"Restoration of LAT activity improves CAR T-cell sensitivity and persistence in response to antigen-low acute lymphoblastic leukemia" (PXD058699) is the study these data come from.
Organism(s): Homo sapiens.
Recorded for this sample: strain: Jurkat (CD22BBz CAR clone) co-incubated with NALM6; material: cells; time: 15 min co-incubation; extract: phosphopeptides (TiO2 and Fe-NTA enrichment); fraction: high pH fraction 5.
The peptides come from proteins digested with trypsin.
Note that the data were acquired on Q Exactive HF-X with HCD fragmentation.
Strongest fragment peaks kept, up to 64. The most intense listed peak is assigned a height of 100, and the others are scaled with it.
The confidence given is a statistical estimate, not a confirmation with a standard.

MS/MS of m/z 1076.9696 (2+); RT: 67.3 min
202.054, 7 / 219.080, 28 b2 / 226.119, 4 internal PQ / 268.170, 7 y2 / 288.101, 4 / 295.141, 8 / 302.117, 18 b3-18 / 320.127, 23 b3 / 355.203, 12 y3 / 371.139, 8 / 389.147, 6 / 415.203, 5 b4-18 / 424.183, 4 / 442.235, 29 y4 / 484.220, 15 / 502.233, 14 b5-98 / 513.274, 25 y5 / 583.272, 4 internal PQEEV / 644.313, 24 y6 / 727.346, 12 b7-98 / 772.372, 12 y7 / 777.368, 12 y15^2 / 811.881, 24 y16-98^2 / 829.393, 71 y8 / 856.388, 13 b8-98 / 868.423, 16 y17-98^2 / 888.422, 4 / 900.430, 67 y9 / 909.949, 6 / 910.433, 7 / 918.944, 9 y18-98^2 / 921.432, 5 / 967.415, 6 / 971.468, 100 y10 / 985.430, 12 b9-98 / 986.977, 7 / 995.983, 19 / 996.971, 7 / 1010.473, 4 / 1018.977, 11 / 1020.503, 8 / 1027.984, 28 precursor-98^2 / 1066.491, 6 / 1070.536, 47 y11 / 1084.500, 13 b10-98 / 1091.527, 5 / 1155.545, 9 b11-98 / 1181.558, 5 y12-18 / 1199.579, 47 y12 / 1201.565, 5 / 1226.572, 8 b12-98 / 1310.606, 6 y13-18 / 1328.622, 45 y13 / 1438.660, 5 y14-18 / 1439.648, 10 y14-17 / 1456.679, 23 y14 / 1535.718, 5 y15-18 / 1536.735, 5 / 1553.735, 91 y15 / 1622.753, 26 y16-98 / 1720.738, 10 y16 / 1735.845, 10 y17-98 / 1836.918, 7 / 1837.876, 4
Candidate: AM(+15.99)TLS(+79.97)PQEEVAAGQMASSSR(+6.02)
Match confidence: almost certain
Mods: oxidation on M2, phosphorylation on S5 and a heavy SILAC label on R20
Formula: C76[13C]6H140N25O36PS2
Calculated monoisotopic mass: 2151.9273 Da
Mass error: -1.2 ppm
Bond coverage: 17 of 19
Source protein: Transforming acidic coiled-coil-containing protein 3 (TACC3, Q9Y6A5)
Residues: 313-332
Neutral mass: 2151.925 Da